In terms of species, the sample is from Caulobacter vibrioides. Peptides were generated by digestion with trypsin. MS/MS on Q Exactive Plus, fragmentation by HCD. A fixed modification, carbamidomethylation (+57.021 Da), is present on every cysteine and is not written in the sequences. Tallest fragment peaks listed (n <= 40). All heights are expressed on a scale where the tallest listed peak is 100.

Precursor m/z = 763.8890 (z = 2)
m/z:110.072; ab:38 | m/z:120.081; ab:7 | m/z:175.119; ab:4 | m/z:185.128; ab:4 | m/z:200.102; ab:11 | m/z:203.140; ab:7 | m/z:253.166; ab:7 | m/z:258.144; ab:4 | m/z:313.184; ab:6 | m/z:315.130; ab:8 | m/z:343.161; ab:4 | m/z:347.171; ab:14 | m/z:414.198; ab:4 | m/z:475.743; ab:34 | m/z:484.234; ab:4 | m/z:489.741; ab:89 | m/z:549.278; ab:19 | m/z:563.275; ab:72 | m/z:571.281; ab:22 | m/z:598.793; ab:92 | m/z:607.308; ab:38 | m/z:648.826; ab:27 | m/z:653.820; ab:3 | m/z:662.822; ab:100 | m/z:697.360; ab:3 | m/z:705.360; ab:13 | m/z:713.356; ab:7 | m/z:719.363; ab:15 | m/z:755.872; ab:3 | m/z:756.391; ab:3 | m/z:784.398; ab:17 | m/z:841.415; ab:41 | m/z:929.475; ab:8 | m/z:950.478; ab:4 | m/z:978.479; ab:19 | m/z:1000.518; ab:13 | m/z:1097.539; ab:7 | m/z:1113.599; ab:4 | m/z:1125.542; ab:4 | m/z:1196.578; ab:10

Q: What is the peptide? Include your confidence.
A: {"LRDADAAAGHFAQIA": "high"}

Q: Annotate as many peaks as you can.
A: 662.822 b13^2 | 598.793 b12^2 | 489.741 b10^2 | 563.275 b11^2 | 841.415 b9 | 110.072 imm. H | 571.281 b5 | 978.479 b10 | 784.398 b8 | 719.363 b14^2 | 347.171 FAQ internal | 200.102 AQ internal | 1196.578 b12 | 253.166 b2-NH3 | 203.140 y2 | 120.081 imm. F | 713.356 b7 | 313.184 y3-H2O | 950.478 a10 | 1125.542 b11 | 185.128 y2-H2O | 653.820 b13-H2O^2

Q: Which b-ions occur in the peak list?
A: b5, b7, b8, b9, b10, b11, b12, b13 and b14.

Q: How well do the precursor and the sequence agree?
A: The deviation from the calculated m/z of 763.8891 is -0.2 ppm.

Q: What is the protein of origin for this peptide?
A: Soluble lytic murein transglycosylase SdpA (sdpA, A0A0H3C7P1), residues 353 to 367.